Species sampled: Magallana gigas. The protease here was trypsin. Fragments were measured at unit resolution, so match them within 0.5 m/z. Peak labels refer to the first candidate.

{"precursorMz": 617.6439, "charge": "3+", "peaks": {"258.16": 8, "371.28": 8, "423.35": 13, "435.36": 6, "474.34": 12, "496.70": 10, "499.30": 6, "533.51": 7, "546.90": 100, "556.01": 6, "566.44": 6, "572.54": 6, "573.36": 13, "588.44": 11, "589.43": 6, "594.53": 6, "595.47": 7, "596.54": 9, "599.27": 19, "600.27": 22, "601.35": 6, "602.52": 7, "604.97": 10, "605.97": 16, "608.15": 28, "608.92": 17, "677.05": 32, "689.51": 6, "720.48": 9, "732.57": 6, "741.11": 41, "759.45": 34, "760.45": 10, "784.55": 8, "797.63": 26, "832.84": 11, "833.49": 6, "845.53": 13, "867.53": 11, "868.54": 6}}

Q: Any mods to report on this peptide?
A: Yes. On the peptide: oxidation on M7 and oxidation on M10.

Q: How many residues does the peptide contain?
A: The peptide is 16 residues long.

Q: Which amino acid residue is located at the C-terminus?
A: Arginine, R.

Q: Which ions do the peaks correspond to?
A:
y4+	474.34
y5+ +V	573.36
y6+ +F	720.48
y7+ +M(ox)	867.53
y9++ +PQ	546.90
y11++ +LM(ox)	677.05
y12++ +Q	741.11
y13++ +L	797.63
y14++ +A	832.84
b3+ +DAA	258.16
b4+ +L	371.28
b5+ +Q	499.30
b7+ +LM(ox)	759.45
b10++ +PQM(ox)	566.44
b12++ +FV	689.51
b6-NH3+	595.47
b7+ isotope	760.45

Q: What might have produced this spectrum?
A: DAALQLM(ox)PQM(ox)FVDALR (firm, 99%)